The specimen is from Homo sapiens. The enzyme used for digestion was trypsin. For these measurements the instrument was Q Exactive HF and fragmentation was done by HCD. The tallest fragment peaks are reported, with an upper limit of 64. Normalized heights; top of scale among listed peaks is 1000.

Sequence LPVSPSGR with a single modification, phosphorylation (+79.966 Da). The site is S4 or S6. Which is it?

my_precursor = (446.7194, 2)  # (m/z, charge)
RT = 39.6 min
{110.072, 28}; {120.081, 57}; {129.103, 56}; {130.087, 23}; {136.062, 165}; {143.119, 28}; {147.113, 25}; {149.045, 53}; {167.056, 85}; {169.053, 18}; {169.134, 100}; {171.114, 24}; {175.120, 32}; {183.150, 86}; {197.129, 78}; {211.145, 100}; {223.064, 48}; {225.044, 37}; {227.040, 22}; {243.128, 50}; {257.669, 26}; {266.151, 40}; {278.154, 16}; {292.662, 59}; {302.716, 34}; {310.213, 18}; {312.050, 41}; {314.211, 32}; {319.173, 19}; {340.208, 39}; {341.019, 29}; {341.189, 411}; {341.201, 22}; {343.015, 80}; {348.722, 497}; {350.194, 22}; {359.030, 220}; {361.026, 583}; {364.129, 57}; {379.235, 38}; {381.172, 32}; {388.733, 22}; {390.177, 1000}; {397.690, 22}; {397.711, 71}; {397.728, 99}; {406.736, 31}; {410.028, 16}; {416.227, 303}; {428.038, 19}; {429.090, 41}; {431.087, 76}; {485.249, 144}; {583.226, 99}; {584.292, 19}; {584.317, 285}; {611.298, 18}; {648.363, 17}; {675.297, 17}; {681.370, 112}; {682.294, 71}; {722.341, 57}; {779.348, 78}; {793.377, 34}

S4 fits y3 at 319.173 and y4 at 416.227; the alternative, S6, fails to. The site is S4, that is, LPVS[+79.9663]PSGR.

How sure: confident, 99%
Peak identities: 169.134 is internal PV-CO, 175.120 is y1, 183.150 is a2, 197.129 is internal PV, 211.145 is b2, 243.128 is y5-H3PO4++, 292.662 is y6-H3PO4++, 310.213 is b3, 319.173 is y3, 341.189 is y7-H3PO4++, 364.129 is internal PVS[+79.9663], 379.235 is b4-H3PO4, 381.172 is y7-H2O++, 390.177 is y7++, 397.728 is precursor-H3PO4++, 416.227 is y4, 485.249 is y5-H3PO4, 583.226 is y5, 584.317 is y6-H3PO4, 681.370 is y7-H3PO4, 682.294 is y6, 779.348 is y7